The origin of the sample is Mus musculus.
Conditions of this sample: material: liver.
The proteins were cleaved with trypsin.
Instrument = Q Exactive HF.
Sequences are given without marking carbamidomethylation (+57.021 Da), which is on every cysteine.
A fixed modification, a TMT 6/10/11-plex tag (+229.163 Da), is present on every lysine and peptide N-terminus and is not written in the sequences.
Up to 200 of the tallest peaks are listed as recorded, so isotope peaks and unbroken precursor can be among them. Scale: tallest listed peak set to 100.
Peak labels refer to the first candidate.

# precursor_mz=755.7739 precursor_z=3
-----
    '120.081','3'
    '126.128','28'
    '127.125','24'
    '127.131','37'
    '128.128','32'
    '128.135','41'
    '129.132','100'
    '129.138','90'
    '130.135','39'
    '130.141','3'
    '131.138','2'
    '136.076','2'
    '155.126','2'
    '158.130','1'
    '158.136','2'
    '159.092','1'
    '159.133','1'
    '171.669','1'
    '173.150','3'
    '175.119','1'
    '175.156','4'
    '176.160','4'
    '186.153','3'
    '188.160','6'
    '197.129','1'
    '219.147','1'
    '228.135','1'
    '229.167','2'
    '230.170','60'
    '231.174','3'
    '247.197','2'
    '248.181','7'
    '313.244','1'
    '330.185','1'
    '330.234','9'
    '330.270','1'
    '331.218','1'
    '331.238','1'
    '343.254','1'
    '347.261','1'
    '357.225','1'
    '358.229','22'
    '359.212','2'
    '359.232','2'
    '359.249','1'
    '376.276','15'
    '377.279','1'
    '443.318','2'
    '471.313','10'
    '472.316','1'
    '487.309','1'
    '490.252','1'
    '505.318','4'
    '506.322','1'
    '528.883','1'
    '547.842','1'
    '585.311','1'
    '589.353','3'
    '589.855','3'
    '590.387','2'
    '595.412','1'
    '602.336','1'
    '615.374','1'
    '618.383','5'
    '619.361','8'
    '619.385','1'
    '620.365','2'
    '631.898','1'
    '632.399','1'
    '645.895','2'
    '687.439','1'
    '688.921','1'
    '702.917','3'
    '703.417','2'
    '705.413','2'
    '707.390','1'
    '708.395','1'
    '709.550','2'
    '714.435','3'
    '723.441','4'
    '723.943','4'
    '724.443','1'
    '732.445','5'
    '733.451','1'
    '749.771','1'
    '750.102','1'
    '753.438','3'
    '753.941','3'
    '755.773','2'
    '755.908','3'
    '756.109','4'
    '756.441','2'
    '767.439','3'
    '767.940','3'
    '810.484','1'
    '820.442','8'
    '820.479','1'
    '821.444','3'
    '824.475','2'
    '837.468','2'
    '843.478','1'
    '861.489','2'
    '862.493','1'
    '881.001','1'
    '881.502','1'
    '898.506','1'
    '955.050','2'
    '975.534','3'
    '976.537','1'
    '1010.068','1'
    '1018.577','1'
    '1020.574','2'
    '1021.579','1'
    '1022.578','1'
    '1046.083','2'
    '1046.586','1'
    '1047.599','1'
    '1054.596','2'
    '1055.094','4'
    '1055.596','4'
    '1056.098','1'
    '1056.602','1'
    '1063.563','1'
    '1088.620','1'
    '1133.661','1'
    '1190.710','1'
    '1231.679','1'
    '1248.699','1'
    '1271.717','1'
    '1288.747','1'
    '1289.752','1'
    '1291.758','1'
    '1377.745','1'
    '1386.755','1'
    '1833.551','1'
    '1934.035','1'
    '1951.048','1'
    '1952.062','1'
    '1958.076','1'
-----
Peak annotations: 120.081 = F immonium, 126.128 = reporter, 127.125 = reporter, 127.131 = reporter, 128.128 = reporter, 128.135 = reporter, 129.132 = reporter, 129.138 = reporter, 130.135 = reporter, 130.141 = reporter, 131.138 = reporter, 228.135 = LN internal, 230.170 = tag ion, 231.174 = tag ion 13C, 330.234 = a1, 331.238 = a1 13C, 358.229 = b1, 359.232 = b1 13C, 359.249 = y1-17, 376.276 = y1, 377.279 = y1 13C, 443.318 = a2, 471.313 = b2, 472.316 = b2 13C, 487.309 = y2-18, 505.318 = y2, 506.322 = y2 13C, 589.353 = b6^2, 589.855 = b6^2 13C, 590.387 = a3, 602.336 = y3-17, 618.383 = b3, 619.361 = y3, 619.385 = b3 13C, 620.365 = y3 13C, 645.895 = b7^2, 702.917 = b8^2, 703.417 = b8^2 13C, 705.413 = b4, 707.390 = FSDK internal, 714.435 = y4-18, 723.441 = y8^2, 723.943 = y8^2 13C, 724.443 = y8^2 13C2, 732.445 = y4, 733.451 = y4 13C, 749.771 = parent-18^3, 750.102 = parent-18^3 13C, 755.773 = parent^3, 756.109 = parent^3 13C, 756.441 = parent^3 13C2, 767.439 = b9^2, 767.940 = b9^2 13C, 820.442 = b5, 821.444 = b5 13C, 824.475 = y10^2, 843.478 = y5-18, 861.489 = y5, 862.493 = y5 13C, 881.001 = b11^2, 881.502 = b11^2 13C, 975.534 = y6, 976.537 = y6 13C, 1088.620 = y7
Proposed sequence: QLFSDKLNEINEK
Est. probability: 0.99
Modified residues: only the fixed ones | Cleavages seen: 12 of 12 | Species: Mus musculus | Precursor neutral mass: 2264.300 Da